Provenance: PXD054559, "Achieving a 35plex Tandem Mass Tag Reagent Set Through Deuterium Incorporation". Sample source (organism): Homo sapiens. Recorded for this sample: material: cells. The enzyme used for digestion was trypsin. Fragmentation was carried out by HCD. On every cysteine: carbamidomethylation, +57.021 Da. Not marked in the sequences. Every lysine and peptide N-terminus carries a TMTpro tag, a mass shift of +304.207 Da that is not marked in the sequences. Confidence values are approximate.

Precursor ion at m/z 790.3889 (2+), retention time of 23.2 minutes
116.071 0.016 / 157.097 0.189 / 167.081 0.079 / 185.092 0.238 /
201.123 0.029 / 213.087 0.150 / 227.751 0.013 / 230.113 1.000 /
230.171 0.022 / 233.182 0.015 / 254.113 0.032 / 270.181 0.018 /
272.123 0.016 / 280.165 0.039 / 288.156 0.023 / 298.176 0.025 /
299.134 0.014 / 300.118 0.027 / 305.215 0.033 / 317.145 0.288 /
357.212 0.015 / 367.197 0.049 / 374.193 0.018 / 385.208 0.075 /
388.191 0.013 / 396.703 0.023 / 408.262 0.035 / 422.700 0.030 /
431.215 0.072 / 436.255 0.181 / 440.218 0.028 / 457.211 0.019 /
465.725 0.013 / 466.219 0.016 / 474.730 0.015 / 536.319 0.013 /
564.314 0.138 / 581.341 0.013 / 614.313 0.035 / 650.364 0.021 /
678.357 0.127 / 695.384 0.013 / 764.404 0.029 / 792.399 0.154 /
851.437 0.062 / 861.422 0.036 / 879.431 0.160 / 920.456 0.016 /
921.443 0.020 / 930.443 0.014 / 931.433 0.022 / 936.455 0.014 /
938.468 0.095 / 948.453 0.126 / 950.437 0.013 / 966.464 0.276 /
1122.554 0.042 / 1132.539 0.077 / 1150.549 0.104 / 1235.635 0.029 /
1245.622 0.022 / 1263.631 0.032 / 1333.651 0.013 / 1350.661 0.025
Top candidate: MQNNSSPSISPN
How sure: 99%
Modified residues: only the fixed ones
Chemical formula: C58[13C]7H107N17[15N]2O24S
Calculated mass: 1578.7633 Da
Mass error: -0.0 ppm
Share of listed intensity explained: 88%
Bonds covered: 9 of 11
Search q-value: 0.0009
Protein match: 5'-3' exoribonuclease 2 (XRN2, Q9H0D6)
Taxon: Homo sapiens
Neutral mass: 1578.763 Da
Peptide ends: one end was not made by the enzyme
Peak labels: int SP-CO (157.097); int SP-H2O (167.081); int SP (185.092); int SI (201.123); y2-NH3 (213.087); y2 (230.113); int SSP-H2O (254.113); int SSP (272.123); int PSI-H2O (280.165); int SIS (288.156); int PSI (298.176); y3-H2O (299.134); y3-NH3 (300.118); tag ion (305.215); y3 (317.145); int SPSI (385.208); a1 (408.262); b1 (436.255); a2 (536.319); b2 (564.314); y6 (614.313); a3 (650.364); b3 (678.357); a4 (764.404); b4 (792.399); a5 (851.437); b5-H2O (861.422); b5 (879.431); a6 (938.468); b6-H2O (948.453); b6 (966.464); a8 (1122.554); b8-H2O (1132.539); b8 (1150.549); a9 (1235.635); b9-H2O (1245.622); b9 (1263.631); b10 (1350.661)